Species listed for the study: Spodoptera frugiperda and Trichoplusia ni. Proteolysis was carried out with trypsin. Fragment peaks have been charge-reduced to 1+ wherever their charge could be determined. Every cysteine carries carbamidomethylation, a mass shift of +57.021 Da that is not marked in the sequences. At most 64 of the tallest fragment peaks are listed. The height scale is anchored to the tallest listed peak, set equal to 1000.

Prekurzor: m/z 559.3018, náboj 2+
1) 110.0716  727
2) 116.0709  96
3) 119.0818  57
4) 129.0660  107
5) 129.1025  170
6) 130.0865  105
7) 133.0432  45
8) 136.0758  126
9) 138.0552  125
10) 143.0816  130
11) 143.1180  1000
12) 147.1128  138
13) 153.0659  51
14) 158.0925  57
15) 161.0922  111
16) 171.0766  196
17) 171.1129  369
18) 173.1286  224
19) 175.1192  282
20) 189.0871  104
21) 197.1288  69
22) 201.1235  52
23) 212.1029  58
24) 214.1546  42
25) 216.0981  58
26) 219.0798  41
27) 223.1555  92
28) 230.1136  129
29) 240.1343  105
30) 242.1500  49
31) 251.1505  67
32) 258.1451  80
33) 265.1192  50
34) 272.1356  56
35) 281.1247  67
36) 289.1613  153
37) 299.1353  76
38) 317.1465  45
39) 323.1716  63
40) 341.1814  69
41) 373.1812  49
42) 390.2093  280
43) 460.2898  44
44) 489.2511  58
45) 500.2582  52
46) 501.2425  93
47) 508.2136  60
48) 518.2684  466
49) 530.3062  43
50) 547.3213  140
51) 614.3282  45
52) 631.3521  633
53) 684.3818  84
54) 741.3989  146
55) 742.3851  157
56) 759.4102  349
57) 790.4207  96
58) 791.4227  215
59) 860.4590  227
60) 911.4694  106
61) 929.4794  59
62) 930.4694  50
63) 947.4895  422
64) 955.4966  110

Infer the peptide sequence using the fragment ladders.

Since the precursor at m/z 559.3018 has charge 2+, its neutral mass is 1116.589 Da.

y ladder, starting at 19.018 for water plus a proton, read from the C-terminus:
y1 175.1192: +156.1014 = R
y2 289.1613: +114.0421 = N
y3 390.2093: +101.0480 = T
y4 518.2684: +128.0591 = Q
y5 631.3521: +113.0837 = L/I
y6 759.4102: +128.0581 = Q
y7 860.4590: +101.0488 = T
y8 947.4895: +87.0305 = S
Taking the last y ion from MH+ leaves 170.11 = a mass that would fit A + V, or G + L/I

b series read N-terminus first; origin at a proton (1.007):
b2 171.1129: +170.1056 = a mass that would fit A + V, or G + L/I
b3 258.1451: +87.0322 = S

Putting the steps together: [gap 170.1056]STQLQTNR. This is not a full sequence. L stands for leucine or isoleucine, which have the same mass.

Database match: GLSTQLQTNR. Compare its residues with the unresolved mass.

The gap of 170.1056 is GL, calculated 170.106.
Calculated mass 1116.589 Da; observed 1116.589 Da.

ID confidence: high, 99%
Peak annotations:
  175.1192 y1
  289.1613 y2
  390.2093 y3
  518.2684 y4
  631.3521 y5
  759.4102 y6
  860.4590 y7
  947.4895 y8
  171.1129 b2
  258.1451 b3
  158.0925 y1-17
  272.1356 y2-17
  373.1812 y3-17
  500.2582 y4-18
  501.2425 y4-17
  614.3282 y5-17
  741.3989 y6-18
  742.3851 y6-17
  929.4794 y8-18
  930.4694 y8-17
  240.1343 b3-18
  341.1814 b4-18
  143.1180 a2
  161.0922 int. ST-28
  171.0766 int. ST-18
  173.1286 int. LS-28
  189.0871 int. ST
  201.1235 int. LS
  212.1029 int. TQ-18
  214.1546 int. QL-28
  216.0981 int. TN
  230.1136 int. TQ
  242.1500 int. QL
  299.1353 int. STQ-18
  317.1465 int. STQ